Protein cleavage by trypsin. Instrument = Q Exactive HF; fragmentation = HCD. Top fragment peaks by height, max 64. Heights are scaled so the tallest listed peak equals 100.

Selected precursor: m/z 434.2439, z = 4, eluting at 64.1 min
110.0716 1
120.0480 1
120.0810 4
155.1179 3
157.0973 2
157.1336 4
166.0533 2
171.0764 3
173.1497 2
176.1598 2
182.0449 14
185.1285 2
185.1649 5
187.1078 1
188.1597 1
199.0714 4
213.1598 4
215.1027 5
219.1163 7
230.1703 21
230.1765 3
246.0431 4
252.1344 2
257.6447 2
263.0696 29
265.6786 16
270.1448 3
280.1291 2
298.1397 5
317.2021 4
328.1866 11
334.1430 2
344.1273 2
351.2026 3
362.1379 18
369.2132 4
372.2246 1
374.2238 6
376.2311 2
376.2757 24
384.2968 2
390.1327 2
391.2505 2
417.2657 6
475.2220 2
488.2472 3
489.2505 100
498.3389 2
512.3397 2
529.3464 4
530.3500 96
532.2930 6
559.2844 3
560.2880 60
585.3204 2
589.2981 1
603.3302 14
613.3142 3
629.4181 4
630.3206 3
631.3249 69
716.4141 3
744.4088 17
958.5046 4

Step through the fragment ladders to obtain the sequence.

From precursor m/z 434.2439 and charge 4+, the neutral mass comes to 1732.946 Da.

The y ladder begins at 19.018 (water plus a proton) and is read from the C-terminus:
y1 376.2757: +357.2579 = K(+229.16)
y3 530.3500: +154.0743 = a gap that fits G + P (order open)
y4 629.4181: +99.0681 = V
MH+ minus the last y ion: 1104.54 = residues left unassigned

Series: b; read from: N-terminus; start: a proton (1.007):
b1 317.2021: +316.1948 = S with the terminal +229.16
b2 374.2238: +57.0217 = G
b3 489.2505: +115.0267 = D
b4 560.2880: +71.0375 = A
b5 631.3249: +71.0369 = A
b6 744.4088: +113.0839 = L/I
b8 958.5046: +214.0958 = a gap that fits D + V (order open)

Across the two ladders, b 958.5046 to the complement of y 629.4181: 147.04 = M(+15.99)

The steps fix (+229.16)-SGDAAL{214.0958}M(+15.99)V{154.0743}K(+229.16), where a mass stands for residues that they leave open. Read L as L or I.

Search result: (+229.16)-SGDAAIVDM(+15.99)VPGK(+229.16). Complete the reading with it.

VD weighs 214.095, for the gap of 214.0958.
PG weighs 154.074, for the gap of 154.0743.
Peptide mass: 1732.944 Da (calculated).

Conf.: 0.99
Ion assignments: 489.2505 b3 | 530.3500 y3 | 631.3249 b5 | 560.2880 b4 | 263.0696 internal DM(+15.99) | 376.2757 y1 | 230.1703 whole tag | 362.1379 internal VDM(+15.99) | 744.4088 b6 | 265.6786 y3^2 | 603.3302 a5 | 328.1866 internal IVD | 532.2930 a4 | 374.2238 b2 | 185.1649 internal IV-28 | 215.1027 internal VD | 157.1336 internal AI-28 | 629.4181 y4 | 958.5046 b8 | 213.1598 internal IV | 317.2021 b1 | 716.4141 a6 | 613.3142 b5-18 | 185.1285 internal AI | 512.3397 y3-18 | 475.2220 internal IVDM(+15.99) | 187.1078 internal VD-28